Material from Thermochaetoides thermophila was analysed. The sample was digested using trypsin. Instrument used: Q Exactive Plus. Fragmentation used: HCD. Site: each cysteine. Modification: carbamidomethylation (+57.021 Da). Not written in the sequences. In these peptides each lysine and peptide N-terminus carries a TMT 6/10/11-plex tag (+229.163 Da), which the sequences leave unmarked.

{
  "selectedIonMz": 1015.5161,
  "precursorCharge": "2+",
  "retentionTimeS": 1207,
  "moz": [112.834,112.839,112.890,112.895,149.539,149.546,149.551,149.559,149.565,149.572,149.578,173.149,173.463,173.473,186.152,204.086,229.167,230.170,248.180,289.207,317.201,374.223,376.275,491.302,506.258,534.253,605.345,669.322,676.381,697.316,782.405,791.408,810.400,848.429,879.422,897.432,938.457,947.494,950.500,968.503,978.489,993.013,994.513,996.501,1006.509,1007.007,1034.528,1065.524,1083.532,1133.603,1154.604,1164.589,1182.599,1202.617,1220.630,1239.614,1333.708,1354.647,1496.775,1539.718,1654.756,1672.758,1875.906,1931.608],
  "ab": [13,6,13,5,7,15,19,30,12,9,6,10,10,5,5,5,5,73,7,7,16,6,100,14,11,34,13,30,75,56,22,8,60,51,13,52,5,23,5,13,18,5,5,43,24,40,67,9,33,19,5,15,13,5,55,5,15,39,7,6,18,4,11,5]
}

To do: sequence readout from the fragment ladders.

Neutral mass 2029.018 Da (precursor m/z 1015.5161, 2+).

Beginning at water plus a proton (19.018), read the y ions from the C-terminus:
y1 376.275: +357.257 = K(+229.16)
y2 491.302: +115.027 = D
y3 605.345: +114.043 = N
y4 676.381: +71.036 = A
y5 791.408: +115.027 = D
y6 848.429: +57.021 = G
y7 947.494: +99.065 = V
y8 1034.528: +87.034 = S
y9 1133.603: +99.075 = V
y10 1220.630: +87.027 = S
y11 1333.708: +113.078 = L/I
y12 1496.775: +163.067 = Y
Between the last y ion and the whole peptide (MH+): 533.25 = a stretch of undetermined residues

b ladder (N-terminus first), start = proton (1.007):
b1 317.201: +316.194 = S with the terminal +229.16
b2 374.223: +57.022 = G
b3 534.253: +160.030 = C(+57.02)
b4 697.316: +163.063 = Y
b5 810.400: +113.084 = L/I
b6 897.432: +87.032 = S
b7 996.501: +99.069 = V
b8 1083.532: +87.031 = S
b9 1182.599: +99.067 = V
b10 1239.614: +57.015 = G
b11 1354.647: +115.033 = D
b13 1539.718: +185.071 = tentatively A + N, or G + Q, order unknown
b14 1654.756: +115.038 = D
Delta mass, final b ion to full peptide (MH+ minus water): 357.26 = K(+229.16)

The match is the peptide SGCYISVSVGDANDK. Its calculated mass is 2029.019 Da. The ladders do not distinguish L from I.

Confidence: 0.99
Assigned peaks:
mz,ion
230.170,tag ion
289.207,a(1)+
317.201,b(1)+
374.223,b(2)+
376.275,y(1)+
491.302,y(2)+
506.258,a(3)+
534.253,b(3)+
605.345,y(3)+
669.322,a(4)+
676.381,y(4)+
697.316,b(4)+
782.405,a(5)+
791.408,y(5)+
810.400,b(5)+
848.429,y(6)+
879.422,b(6)-H2O+
897.432,b(6)+
947.494,y(7)+
968.503,a(7)+
978.489,b(7)-H2O+
996.501,b(7)+
1006.509,parent-H2O++
1007.007,parent-NH3++
1034.528,y(8)+
1065.524,b(8)-H2O+
1083.532,b(8)+
1133.603,y(9)+
1154.604,a(9)+
1164.589,b(9)-H2O+
1182.599,b(9)+
1202.617,y(10)-H2O+
1220.630,y(10)+
1239.614,b(10)+
1333.708,y(11)+
1354.647,b(11)+
1496.775,y(12)+
1539.718,b(13)+
1654.756,b(14)+